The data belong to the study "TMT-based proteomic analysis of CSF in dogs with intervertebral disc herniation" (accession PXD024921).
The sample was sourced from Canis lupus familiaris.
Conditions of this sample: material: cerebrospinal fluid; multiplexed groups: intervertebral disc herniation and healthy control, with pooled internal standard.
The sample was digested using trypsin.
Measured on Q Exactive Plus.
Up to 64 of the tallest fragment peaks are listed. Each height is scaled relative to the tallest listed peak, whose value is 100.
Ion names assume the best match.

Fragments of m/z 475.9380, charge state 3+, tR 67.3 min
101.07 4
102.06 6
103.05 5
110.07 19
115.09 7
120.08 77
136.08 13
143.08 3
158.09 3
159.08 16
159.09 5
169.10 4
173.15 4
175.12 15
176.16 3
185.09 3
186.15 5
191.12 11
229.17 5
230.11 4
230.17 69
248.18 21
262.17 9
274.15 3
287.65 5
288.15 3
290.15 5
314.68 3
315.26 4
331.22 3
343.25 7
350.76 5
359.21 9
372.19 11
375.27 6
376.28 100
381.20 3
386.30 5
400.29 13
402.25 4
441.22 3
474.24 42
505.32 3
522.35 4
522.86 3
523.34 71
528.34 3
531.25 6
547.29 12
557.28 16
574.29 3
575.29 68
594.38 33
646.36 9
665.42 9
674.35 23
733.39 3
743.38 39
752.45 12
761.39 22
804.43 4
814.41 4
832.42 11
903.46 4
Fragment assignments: 376.28 y1 +K(tmt) | 523.34 y2 +F | 262.17 y2(2+) | 594.38 y3 +A | 665.42 y4 +A | 752.45 y5 +S | 359.21 b1 +(tmt)-E | 474.24 b2 +D | 575.29 b3 +T | 674.35 b4 +V | 761.39 b5 +S | 832.42 b6 +A | 903.46 b7 +A | 557.28 b3-18 | 743.38 b5-18 | 814.41 b6-18 | 331.22 a1 | 547.29 a3 | 646.36 a4 | 733.39 a5 | 804.43 a6 | 115.09 internal-AA-28 | 143.08 internal-AA | 159.08 internal-SA | 230.11 internal-SAA | 102.06 imm. E | 120.08 imm. F | 230.17 tag ion
Ranked matches:
1. (tmt)-EDTVSAAFK(tmt) (near certain, 99%)
Modifications: a TMT 6/10/11-plex tag on the N-terminus and a TMT 6/10/11-plex tag on K9 | Formula: C58[13C]8H106N12[15N]2O20 | Mass error: +0.3 ppm | Explained intensity: 75% | Bond coverage: 8 of 8 | From protein: Lumican (LUM, A0A8C0SV20) | Residues: 173-181 | Taxon: Canis lupus | Observed mass: 1424.792 Da | Order taken from the database: none